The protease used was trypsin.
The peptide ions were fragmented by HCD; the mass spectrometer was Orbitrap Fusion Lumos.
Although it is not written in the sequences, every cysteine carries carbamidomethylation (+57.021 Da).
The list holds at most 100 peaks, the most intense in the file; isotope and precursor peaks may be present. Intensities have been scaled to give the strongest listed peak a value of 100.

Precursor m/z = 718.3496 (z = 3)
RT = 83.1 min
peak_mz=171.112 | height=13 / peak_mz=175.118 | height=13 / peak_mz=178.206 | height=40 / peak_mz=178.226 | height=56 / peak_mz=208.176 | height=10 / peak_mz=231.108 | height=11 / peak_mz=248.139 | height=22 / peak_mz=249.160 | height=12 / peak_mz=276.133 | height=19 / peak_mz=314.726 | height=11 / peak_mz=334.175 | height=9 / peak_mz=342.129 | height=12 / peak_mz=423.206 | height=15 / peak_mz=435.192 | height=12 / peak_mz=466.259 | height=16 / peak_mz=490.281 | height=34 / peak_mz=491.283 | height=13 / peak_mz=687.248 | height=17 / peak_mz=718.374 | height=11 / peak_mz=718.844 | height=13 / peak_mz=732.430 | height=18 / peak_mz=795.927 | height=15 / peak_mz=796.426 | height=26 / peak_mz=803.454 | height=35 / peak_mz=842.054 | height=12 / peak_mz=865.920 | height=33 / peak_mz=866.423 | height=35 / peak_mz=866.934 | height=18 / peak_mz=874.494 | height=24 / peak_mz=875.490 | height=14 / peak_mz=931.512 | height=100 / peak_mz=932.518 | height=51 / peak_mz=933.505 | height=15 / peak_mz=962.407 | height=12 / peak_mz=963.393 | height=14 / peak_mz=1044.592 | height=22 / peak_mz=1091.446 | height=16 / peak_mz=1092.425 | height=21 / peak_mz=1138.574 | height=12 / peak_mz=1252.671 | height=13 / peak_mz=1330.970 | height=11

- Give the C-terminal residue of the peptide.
  Arginine, i.e. R.

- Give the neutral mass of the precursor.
  With 1.00728 as the proton mass, (m/z − 1.00728) × 3 = 2152.027 Da.

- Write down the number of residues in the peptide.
  18 amino acid residues.

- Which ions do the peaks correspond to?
  931.51 y8
932.52 y8 M+1
803.45 y6
866.42 y15^2 M+1
490.28 y4
865.92 y15^2
874.49 y7
1044.59 y9
248.14 a2
1092.43 b9-NH3
276.13 b2
732.43 y5
687.25 PTDEDE internal
1091.45 b9-H2O
466.26 y8^2
423.21 b3
875.49 y7 M+1
491.28 y4 M+1
175.12 y1
171.11 IG internal
962.41 b8-H2O

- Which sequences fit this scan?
  QFFPTDEDEIGAAK[GG]ALMR [0.99]

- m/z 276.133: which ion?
  The peak at m/z 276.133 is the ion b2, which here means the first 2 residues (QF), charge 1+.

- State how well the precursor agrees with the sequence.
  By calculation the m/z is 718.3492, which means an error of +0.5 ppm.

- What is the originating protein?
  Prolyl 4-hydroxylase subunit alpha-2 (P4HA2, O15460), residues 121 to 138.